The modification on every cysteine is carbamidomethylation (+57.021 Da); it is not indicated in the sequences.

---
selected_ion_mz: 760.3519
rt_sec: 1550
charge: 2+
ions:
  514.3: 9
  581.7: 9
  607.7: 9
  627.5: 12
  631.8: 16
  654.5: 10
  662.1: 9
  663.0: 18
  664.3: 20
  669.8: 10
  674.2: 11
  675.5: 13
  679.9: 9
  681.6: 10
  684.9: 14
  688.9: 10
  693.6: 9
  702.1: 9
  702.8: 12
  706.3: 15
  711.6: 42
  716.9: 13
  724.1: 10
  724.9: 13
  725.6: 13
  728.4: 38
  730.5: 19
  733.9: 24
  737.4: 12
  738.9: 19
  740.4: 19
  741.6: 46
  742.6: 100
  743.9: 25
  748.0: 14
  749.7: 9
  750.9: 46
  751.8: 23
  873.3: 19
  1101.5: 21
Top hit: M[Oxidation]DGVEVETEEPIR
Posterior probability: 0.90
Also possible: none found
PTMs: oxidation on M1 | Molecular formula: C62H102N16O26S | Mass error: +1.4 ppm | Backbone bonds with an ion: 3 of 12 | Source protein: Transcription-repair-coupling factor (mfd, A0ABT5UUY4) | Position in protein: 983-995 | Order taken from the database: M1-V4, E5-V6, E7-E9, E10-R13
Peaks accounted for:
y4	514.3
p-H2O²⁺	750.9
y7	873.3
y9	1101.5

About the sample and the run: The sample was taken from Eubacterium limosum. Sample conditions: strain: ATCC 8486; genome: CP019962.1; material: cells; treatment: gamma-butyrobetaine as growth substrate; dose: 50 mM; medium: defined anaerobic low salt medium. Protease for the digest: trypsin. Analysis was carried out on Orbitrap Fusion. MS2 resolution: low (0.5 m/z tolerance).